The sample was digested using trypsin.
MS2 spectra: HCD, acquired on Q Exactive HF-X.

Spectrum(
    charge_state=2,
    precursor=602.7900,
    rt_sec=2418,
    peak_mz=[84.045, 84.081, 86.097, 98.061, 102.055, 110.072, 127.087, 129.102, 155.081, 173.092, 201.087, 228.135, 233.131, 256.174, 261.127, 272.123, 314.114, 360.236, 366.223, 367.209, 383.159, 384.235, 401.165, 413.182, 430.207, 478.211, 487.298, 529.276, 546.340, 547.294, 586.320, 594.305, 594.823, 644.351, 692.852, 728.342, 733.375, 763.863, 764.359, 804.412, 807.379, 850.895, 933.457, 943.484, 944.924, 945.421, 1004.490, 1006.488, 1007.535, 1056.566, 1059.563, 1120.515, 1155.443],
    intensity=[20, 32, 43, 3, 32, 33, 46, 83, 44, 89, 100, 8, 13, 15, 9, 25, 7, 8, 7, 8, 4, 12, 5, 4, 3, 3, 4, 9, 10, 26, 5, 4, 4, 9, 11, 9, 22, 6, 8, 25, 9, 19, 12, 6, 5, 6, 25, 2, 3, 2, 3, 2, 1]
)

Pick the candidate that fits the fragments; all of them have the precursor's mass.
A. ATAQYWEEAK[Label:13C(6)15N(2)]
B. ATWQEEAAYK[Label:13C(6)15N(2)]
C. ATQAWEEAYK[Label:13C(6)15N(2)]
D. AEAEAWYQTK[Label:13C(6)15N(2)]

Best fit: D
Tally of matched b and y ions: 1 for A, 1 for B, 1 for C and 10 for D.

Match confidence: firm, 99%
Ions assigned:
84.045: imm(E-18)
102.055: imm(E)
173.092: a2
201.087: b2
256.174: y2
272.123: b3
366.223: y3-18
367.209: y3-17
383.159: b4-18
384.235: y3
401.165: b4
478.211: internal WYQ
547.294: y4
733.375: y5
804.412: y6
933.457: y7
1004.490: y8